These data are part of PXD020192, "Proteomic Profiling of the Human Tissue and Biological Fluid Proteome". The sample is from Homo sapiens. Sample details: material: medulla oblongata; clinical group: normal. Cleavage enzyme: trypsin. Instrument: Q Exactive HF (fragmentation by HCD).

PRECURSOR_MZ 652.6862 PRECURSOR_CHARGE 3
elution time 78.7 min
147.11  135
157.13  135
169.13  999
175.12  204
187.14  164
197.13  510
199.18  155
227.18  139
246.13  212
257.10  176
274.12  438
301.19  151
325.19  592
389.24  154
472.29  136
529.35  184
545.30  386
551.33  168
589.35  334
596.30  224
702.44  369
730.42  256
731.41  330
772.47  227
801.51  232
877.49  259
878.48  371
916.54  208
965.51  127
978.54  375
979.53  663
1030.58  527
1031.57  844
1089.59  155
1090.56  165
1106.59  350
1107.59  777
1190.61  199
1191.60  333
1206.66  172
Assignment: [Carbamidomethyl]-AQDEGLLSDVVPFKVPGK, speculative, 35%; else something else, fair, 65%
Labelled peaks: 147.11 (y1+), 301.19 (y3+), 772.47 (y7+)